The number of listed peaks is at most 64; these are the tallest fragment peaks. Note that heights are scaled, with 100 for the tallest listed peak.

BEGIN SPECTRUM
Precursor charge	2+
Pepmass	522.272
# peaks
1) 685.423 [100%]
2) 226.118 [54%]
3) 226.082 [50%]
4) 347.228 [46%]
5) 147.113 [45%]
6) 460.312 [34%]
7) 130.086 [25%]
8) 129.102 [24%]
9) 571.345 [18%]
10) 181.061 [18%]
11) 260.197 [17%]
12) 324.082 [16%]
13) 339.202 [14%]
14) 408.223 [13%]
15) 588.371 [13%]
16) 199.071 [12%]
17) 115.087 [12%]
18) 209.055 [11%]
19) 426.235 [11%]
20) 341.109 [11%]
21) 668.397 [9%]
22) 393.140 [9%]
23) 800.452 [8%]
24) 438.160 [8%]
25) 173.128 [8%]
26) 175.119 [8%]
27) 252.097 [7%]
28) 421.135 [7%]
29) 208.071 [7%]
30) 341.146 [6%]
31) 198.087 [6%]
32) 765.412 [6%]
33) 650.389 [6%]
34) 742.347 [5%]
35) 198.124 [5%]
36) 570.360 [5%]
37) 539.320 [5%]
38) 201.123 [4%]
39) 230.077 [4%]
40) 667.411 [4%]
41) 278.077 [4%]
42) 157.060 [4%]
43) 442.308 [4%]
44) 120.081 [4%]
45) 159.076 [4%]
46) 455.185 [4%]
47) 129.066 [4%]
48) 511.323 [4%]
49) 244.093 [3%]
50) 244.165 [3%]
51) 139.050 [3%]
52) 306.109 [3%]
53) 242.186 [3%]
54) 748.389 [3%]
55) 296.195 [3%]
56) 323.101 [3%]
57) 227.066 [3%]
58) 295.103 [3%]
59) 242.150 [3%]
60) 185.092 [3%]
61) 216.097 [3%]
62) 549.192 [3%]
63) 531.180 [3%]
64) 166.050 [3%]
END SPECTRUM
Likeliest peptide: ENDPQLSLK - 0.99
Formula: C44H74N12O17; Calculated mass: 1042.5295 Da; Share of listed intensity explained: 73%; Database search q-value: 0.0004; Protein match: Inosine-5'-monophosphate dehydrogenase (LOC118263464, A0A2H1UZU7); Residues the ladder does not order: E1-N2
Assignments: y1-H2O at 129.102 | y1-NH3 at 130.086 | y1 at 147.113 | LS-CO internal at 173.128 | PQ-CO internal at 198.124 | LS internal at 201.123 | a2 at 216.097 | b2-H2O at 226.082 | PQ internal at 226.118 | b2-NH3 at 227.066 | ND internal at 230.077 | QL internal at 242.150 | y2-H2O at 242.186 | b2 at 244.093 | y2 at 260.197 | PQL internal at 339.202 | b3-H2O at 341.109 | DPQ internal at 341.146 | y3 at 347.228 | PQLS internal at 426.235 | b4-H2O at 438.160 | NDPQ internal at 455.185 | y4 at 460.312 | PQLSL internal at 539.320 | y5-H2O at 570.360 | y5-NH3 at 571.345 | y5 at 588.371 | y6-H2O at 667.411 | y6-NH3 at 668.397 | y6 at 685.423 | y7 at 800.452

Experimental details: Species in the dataset: Spodoptera frugiperda and Trichoplusia ni. The sample: strain: Sf21; material: cells; extract: tryptic peptides, high pH reversed-phase prefractionated; method: MaxQuant Andromeda peak list, HCD FTMS. Digestion was done with trypsin. The software merged each recognised isotope cluster into one peak at charge 1.